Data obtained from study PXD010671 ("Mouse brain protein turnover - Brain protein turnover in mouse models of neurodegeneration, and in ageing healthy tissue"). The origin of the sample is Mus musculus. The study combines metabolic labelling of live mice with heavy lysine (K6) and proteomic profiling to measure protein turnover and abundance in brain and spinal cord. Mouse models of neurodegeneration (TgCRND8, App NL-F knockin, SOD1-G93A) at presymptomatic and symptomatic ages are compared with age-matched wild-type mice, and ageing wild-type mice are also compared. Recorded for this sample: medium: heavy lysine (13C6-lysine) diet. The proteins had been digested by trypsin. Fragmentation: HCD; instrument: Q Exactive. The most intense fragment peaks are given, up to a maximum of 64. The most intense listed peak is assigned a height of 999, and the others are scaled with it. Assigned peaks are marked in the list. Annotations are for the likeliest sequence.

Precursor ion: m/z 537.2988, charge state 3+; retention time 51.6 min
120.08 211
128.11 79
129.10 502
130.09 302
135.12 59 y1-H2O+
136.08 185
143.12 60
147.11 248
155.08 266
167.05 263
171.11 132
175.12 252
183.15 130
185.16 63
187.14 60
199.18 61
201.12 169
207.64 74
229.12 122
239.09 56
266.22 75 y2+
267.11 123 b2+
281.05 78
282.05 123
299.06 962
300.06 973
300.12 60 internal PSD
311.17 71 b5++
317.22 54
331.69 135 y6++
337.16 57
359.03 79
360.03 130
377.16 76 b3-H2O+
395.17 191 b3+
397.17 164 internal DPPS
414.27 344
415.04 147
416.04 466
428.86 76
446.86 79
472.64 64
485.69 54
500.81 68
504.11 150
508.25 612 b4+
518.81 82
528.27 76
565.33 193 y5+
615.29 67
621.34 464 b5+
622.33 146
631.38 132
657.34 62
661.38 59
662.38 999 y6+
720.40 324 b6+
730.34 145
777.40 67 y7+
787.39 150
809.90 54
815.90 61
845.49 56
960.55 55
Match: HEQILVLDPPSDLK[Label:13C(6)]
ID confidence: 0.99
Competing matches: none close
PTMs: a heavy SILAC label on K14
Chemical formula: C66[13C]6H118N18O23
Calculated monoisotopic mass: 1608.8819 Da
Precursor mass error: -4.5 ppm
Bond coverage: 9 of 13
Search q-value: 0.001
Protein: Vesicle-associated membrane protein-associated protein A (Vapa, Q9WV55)
Position in protein: 11-24
Protein's organism: Mus musculus
Observed mass: 1608.875 Da